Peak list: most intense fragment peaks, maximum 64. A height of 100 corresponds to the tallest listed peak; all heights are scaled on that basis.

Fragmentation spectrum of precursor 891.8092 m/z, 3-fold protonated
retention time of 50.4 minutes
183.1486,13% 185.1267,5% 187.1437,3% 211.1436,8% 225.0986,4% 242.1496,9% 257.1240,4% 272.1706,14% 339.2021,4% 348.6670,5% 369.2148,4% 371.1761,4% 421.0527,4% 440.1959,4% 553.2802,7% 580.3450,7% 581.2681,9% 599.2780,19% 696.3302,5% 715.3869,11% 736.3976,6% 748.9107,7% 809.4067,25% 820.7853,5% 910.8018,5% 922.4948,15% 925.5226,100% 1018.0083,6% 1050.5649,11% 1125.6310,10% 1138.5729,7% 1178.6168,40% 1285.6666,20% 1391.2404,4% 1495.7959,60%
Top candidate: HSSSSLPILQQPIC[Carbamidomethyl]SIPLGTWVPR (firm)
Chemical formula: C120H193N33O34S
Calculated mass: 2672.4108 Da
Precursor mass error: -1.9 ppm
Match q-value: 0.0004
Precursor neutral mass: 2672.406 Da
Residues the ladder does not order: H1-S2, S3-L6, P12-I13, S15-I16, P17-L18, G19-V22, P23-R24
Peak identities:
183.1486,13% [int(LP-CO)] 185.1267,5% [unknown] 187.1437,3% [unknown] 211.1436,8% [int(LP)] 225.0986,4% [b2] 242.1496,9% [int(LQ)] 257.1240,4% [int(QQ)] 272.1706,14% [y2] 339.2021,4% [int(QPI)] 348.6670,5% [b7^2] 369.2148,4% [int(PLGT)] 371.1761,4% [int(PIC[Carbamidomethyl])] 421.0527,4% [unknown] 440.1959,4% [unknown] 553.2802,7% [unknown] 580.3450,7% [int(PILQQ)] 581.2681,9% [b6-H2O] 599.2780,19% [b6] 696.3302,5% [b7] 715.3869,11% [y6] 736.3976,6% [unknown] 748.9107,7% [unknown] 809.4067,25% [b8] 820.7853,5% [unknown] 910.8018,5% [unknown] 922.4948,15% [b9] 925.5226,100% [y8] 1018.0083,6% [unknown] 1050.5649,11% [b10] 1125.6310,10% [y10] 1138.5729,7% [unknown] 1178.6168,40% [b11] 1285.6666,20% [y11] 1391.2404,4% [unknown] 1495.7959,60% [y13]

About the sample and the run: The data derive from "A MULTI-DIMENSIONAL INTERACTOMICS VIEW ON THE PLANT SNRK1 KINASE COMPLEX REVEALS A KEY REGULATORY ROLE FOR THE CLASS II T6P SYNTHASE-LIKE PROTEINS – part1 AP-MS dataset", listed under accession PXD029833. Derived from Arabidopsis thaliana. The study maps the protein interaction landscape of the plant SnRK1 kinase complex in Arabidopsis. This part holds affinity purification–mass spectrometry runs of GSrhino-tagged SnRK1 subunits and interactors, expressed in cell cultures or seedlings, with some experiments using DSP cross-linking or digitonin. Digestion protease: trypsin.